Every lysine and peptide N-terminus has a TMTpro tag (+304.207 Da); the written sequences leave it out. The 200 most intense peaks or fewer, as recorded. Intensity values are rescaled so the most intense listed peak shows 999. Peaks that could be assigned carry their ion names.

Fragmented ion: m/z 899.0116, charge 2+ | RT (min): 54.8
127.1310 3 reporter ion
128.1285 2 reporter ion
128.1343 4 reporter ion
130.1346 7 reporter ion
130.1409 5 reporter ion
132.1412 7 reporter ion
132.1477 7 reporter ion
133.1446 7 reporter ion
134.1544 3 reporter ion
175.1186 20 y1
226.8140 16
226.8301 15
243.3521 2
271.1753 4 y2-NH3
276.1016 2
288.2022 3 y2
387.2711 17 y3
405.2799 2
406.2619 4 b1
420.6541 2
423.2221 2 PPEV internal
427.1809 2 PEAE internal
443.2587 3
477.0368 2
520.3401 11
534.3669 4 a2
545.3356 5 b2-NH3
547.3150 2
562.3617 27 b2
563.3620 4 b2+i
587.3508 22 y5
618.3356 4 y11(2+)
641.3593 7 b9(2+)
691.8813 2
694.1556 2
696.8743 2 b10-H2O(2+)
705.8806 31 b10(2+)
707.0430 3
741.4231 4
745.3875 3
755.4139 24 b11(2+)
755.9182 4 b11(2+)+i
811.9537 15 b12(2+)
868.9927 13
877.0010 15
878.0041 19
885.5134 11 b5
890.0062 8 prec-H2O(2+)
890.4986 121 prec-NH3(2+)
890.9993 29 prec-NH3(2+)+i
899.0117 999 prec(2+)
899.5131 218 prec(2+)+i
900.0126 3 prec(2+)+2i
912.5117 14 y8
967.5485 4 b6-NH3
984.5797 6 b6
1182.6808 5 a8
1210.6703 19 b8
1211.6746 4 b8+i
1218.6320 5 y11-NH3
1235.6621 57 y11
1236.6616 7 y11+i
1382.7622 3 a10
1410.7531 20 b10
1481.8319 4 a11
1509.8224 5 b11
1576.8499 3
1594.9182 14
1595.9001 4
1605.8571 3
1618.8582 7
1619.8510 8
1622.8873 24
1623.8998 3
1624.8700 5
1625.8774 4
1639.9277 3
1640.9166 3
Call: TRPPEVPEAEVLR [0.99]
Mods: only the fixed ones
Formula: C73[13C]7H134N20[15N]2O24
Theoretical neutral mass: 1796.0117 Da
Precursor mass error: -1.7 ppm
Intensity explained: 90%
Cleavages seen: 9 of 12
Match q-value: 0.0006
Source protein: Transcription termination/antitermination protein NusG (nusG, Q6MJ02)
Protein positions: 94-106
Protein's organism: Bdellovibrio bacteriovorus
Observed mass: 1796.009 Da

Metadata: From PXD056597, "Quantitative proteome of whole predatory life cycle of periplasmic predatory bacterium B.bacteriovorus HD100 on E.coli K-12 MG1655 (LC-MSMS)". The sample analysed here came from Bdellovibrio bacteriovorus HD100. Recorded for this sample: strain: HD100 and K-12 MG1655; material: cell pellet; genotype: wild type; medium: Ca/HEPES buffer. For digestion, trypsin was used. Which instrument? Orbitrap Fusion Lumos.